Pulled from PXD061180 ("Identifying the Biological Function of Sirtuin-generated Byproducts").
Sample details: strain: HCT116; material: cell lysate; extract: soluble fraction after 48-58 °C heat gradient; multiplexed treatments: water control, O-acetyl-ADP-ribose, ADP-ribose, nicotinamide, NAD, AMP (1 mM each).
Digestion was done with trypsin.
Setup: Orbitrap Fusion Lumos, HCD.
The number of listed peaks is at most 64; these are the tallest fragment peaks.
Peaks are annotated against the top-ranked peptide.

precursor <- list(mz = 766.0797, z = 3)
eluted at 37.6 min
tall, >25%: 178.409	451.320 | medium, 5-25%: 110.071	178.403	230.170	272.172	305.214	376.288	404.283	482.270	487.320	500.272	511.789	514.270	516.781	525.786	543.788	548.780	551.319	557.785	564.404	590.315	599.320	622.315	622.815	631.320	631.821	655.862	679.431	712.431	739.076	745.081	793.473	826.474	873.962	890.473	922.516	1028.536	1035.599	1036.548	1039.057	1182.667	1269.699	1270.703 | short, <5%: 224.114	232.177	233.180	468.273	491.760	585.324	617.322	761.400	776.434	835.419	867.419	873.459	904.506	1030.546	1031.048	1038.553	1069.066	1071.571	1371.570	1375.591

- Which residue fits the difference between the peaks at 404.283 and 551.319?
  With a residue mass of 147.035, methionine (M) with oxidation matches the gap of 147.036.

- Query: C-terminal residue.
  K = lysine.

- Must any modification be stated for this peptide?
  Yes: a TMTpro tag on the N-terminus, oxidation on M2 and a TMTpro tag on K14.

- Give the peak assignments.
    451.320 y1
  564.404 y2
  679.431 y3
  793.473 y4
  922.516 y5
  1035.599 y6
  1182.667 y7
  1269.699 y8
  873.459 y12++
  404.283 b1
  551.319 b2
  776.434 b4
  890.473 b5
  514.270 b6++
  557.785 b7++
  631.320 b8++
  904.506 y5-H2O
  487.320 b2-CH4SO
  712.431 b4-CH4SO
  826.474 b5-CH4SO
  548.780 b7-H2O++
  622.315 b8-H2O++
  376.288 a1
  110.071 imm(H)
  305.214 cleaved tag
  622.815 b8-H2O++ iso1
  631.821 b8++ iso1
  873.962 y12++ iso1
  1270.703 y8 iso1

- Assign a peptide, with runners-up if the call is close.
  [+304.2071]-VM[+15.9949]PQNHSFLENDLK[+304.2071] (confident, 99%)

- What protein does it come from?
  ATPase PAAT (PAAT, Q9H8K7), residues 296 to 309.

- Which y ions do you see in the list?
  y1, y2, y3, y4, y5, y6, y7, y8 and y12.